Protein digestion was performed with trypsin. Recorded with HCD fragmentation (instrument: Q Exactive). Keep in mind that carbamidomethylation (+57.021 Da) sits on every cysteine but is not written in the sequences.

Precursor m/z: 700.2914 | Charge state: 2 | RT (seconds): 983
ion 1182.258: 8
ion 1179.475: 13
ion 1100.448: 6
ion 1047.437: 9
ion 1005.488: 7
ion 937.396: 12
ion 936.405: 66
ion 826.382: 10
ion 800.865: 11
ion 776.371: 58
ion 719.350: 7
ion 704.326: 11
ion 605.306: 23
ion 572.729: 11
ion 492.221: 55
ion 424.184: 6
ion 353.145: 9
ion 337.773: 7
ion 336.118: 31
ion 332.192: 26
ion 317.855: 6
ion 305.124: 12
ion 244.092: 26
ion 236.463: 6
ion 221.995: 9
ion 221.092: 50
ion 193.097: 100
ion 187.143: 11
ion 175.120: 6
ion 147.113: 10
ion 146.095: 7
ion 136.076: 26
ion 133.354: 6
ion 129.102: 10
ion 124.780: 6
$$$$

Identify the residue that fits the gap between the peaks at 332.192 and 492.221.
For a gap of 160.029, the match is cysteine (C) with carbamidomethylation, with residue mass 160.031.

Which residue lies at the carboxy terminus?
K = lysine.

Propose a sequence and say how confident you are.
GYDQCGNICGQK - 0.99

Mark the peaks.
129.102: y1-H2O | 136.076: immonium Y | 147.113: y1 | 193.097: a2 | 221.092: b2 | 244.092: int(DQ) | 332.192: y3 | 336.118: b3 | 492.221: y4 | 605.306: y5 | 719.350: y6 | 776.371: y7 | 936.405: y8 | 1047.437: y9-NH3 | 1179.475: y10

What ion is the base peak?
m/z 193.097 is a2: the first 2 residues (GY), charge 1+, minus CO.

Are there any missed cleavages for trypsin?
Zero missed sites.

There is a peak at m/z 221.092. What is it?
Assignment for m/z 221.092: b2, i.e. the first 2 residues (GY), charge 1+.

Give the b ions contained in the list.
b2 and b3.